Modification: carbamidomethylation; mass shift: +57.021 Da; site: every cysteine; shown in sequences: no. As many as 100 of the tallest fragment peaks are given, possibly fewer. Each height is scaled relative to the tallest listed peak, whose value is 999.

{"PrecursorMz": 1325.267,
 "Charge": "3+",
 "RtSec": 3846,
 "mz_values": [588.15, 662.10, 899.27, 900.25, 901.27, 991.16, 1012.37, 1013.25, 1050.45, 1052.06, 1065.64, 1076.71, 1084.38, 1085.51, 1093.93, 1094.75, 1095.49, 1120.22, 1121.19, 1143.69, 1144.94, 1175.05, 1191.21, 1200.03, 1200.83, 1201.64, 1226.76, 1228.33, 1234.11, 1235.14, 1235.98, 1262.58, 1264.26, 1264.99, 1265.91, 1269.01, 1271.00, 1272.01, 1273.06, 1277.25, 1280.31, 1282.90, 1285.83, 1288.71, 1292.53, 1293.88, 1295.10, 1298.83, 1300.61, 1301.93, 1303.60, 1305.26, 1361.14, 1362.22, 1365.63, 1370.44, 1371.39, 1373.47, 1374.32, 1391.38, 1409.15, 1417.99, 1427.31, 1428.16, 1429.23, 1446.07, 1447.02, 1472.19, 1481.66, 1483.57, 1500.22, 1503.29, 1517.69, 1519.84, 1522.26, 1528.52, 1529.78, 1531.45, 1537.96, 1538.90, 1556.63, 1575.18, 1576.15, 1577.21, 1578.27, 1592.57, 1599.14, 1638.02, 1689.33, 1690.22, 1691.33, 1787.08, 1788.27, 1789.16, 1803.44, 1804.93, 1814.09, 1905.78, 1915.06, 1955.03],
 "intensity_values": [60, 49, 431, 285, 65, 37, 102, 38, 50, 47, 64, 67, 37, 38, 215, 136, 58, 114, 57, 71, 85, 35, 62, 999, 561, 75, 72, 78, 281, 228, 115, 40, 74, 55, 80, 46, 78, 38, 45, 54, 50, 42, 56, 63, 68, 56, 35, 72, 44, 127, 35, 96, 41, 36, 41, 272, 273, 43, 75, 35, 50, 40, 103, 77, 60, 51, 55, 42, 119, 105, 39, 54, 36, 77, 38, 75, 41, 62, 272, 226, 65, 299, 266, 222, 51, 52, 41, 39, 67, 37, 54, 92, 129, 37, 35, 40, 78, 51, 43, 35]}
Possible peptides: {"RFWGDEAEENPDEPDGPSAADGESSTSQLPVDQLSIK": "99%"}
Mods: none; Elemental formula: C168H253N45O67; Matched intensity: 34%; Bond coverage: 11 of 36; Neutral mass: 3972.779 Da; Stretches of unproven order: R1-D5, E6-A7, P11-E13, P14-D15, G16-Q28, P30-D32, Q33-L34, S35-K37
Fragment ions:
588.15: y(5)
662.10: b(5)
899.27: y(8)
900.25: y(8) 13C
991.16: b(8)
1012.37: y(9)
1013.25: y(9) 13C
1093.93: y(22)++
1120.22: b(9)
1121.19: b(9) 13C
1200.03: y(24)++
1370.44: y(27)++
1427.31: y(28)++
1481.66: b(28)++
1483.57: y(29)-NH3++ or y(29)-H2O++
1537.96: b(29)++
1556.63: y(30)++
1814.09: b(34)++

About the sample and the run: The proteins had been digested by trypsin. Method used for fragmentation: CID. Fragment m/z values are accurate only to about 0.5.